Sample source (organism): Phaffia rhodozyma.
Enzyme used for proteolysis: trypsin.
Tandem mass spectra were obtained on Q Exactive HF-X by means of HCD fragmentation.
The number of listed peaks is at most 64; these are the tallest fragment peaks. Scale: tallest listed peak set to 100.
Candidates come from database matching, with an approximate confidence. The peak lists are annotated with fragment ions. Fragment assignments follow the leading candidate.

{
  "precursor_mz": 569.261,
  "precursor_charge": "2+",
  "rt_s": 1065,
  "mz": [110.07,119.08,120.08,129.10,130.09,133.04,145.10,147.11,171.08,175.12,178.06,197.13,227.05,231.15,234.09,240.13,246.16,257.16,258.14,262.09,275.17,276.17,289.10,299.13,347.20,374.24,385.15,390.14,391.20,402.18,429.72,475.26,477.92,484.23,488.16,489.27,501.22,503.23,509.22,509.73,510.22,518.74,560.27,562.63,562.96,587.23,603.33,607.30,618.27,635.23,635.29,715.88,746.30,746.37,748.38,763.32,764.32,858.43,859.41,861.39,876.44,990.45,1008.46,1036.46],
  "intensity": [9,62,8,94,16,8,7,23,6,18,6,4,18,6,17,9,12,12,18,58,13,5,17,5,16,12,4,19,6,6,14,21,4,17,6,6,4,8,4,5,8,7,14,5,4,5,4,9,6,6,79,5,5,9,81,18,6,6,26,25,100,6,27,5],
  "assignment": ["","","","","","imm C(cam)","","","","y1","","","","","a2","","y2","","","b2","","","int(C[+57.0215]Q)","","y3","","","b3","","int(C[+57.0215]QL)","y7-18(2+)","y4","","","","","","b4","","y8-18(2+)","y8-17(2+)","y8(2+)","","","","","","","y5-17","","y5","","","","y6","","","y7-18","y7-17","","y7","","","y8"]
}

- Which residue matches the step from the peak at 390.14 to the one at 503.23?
  Measured gap 113.09 versus residue mass 113.08: a match to leucine or isoleucine (L/I).

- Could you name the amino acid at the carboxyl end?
  R (arginine).

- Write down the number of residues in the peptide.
  The peptide has 9 residues.

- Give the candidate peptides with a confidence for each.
  1) TC[+57.0215]QLC[+57.0215]QTAR, 99%
Looks chimeric with: KFDEQDVQK/2 at m/z 568.78, with 147.11: y1 | 275.17: y2 | 276.17: b2 | 374.24: y3 | 391.20: b3 | 489.27: y4 | 746.37: y6 | 763.32: b6 | 861.39: y7 | 990.45: b8 | 1008.46: y8